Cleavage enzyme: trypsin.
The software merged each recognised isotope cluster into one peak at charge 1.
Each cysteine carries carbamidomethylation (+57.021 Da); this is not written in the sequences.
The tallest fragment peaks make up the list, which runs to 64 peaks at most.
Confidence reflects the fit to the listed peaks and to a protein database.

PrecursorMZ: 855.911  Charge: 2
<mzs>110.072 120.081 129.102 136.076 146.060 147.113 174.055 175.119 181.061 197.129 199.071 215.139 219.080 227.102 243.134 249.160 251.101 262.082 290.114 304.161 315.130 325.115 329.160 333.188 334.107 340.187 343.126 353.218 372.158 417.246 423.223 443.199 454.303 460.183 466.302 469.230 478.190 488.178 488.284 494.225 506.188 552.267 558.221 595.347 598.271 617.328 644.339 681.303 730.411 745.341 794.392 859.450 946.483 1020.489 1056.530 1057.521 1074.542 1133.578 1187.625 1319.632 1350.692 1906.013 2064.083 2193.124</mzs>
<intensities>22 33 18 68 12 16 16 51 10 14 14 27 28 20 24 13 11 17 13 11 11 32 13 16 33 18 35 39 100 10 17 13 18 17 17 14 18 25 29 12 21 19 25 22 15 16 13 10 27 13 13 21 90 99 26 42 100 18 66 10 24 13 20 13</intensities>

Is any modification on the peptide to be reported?
The answer is no.

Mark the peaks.
immonium Y 136.076
y1 175.119
b2-18 199.071
y2 304.161
b4-18 343.126
y3 417.246
y4 488.284
b5-18 506.188
y5 617.328
y6 730.411
y7 859.450
y8 946.483
y9-18 1056.530
y9-17 1057.521
y9 1074.542
y10 1187.625
y11 1350.692

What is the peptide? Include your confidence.
ESGSYIQSELEALER
Estimated probability: 0.99

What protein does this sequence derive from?
EH domain-binding protein 1 isoform X1 (LOC118276677, A0A9R0DYL5, Spodoptera frugiperda), residues 878 to 892; number of other genes with the same peptide: 1.

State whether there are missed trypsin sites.
No missed sites.

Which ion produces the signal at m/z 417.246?
The ion y3 gives the peak at m/z 417.246; it corresponds to the last 3 residues (LER), charge 1+.

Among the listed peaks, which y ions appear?
y1, y2, y3, y4, y5, y6, y7, y8, y9, y10 and y11.